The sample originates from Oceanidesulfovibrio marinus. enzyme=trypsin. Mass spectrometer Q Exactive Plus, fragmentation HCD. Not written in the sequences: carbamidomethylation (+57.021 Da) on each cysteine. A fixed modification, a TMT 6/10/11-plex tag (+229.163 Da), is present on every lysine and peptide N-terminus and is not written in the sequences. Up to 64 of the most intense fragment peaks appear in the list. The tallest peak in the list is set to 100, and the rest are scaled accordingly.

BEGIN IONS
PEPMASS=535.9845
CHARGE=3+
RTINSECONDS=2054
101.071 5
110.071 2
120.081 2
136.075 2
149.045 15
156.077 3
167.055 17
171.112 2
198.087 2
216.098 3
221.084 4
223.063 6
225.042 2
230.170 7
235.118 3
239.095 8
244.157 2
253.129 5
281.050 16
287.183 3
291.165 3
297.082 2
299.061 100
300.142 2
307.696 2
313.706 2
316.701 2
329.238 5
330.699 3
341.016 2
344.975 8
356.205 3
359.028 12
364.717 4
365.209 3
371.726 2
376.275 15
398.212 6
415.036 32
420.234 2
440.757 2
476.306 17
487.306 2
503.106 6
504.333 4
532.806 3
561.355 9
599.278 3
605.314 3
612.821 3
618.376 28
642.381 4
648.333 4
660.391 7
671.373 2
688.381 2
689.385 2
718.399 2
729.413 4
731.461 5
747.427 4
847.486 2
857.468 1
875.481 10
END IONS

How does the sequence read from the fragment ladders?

Precursor neutral mass is 1604.932 Da (m/z 535.9845, charge state 3+).

y series (read from the C-terminus; start 19.018, water plus a proton):
y1 376.275: +357.257 = K(+229.16)
y2 504.333: +128.058 = Q
y3 561.355: +57.022 = G
y4 618.376: +57.021 = G
y5 731.461: +113.085 = L/I
From: last y ion; to: whole peptide (MH+); difference: 874.48 = an unread stretch

b-ion series, N-terminus onward, starting at 1.007 (a proton):
b1 329.238: +328.231 = V with the terminal +229.16
b2 476.306: +147.068 = F
b4 660.391: +184.085 = a gap (could be P + S, in either order)
b5 747.427: +87.036 = S
b6 875.481: +128.054 = Q

Partial sequence: VF<gap 184.085>SQLGGQK. Mass does not tell L from I, so L stands for either.

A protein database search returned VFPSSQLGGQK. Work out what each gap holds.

184.085 Da is PS, whose residues add up to 184.085.
The peptide's calculated mass is 1604.929 Da.

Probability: 99%
Marked peaks:
101.07 imm(Q)
120.08 imm(F)
230.17 cleaved tag
244.16 y2-NH3++
329.24 b1
376.28 y1
476.31 b2
487.31 y2-NH3
504.33 y2
561.36 y3
618.38 y4
642.38 b4-H2O
660.39 b4
729.41 b5-H2O
731.46 y5
747.43 b5
847.49 a6
857.47 b6-H2O
875.48 b6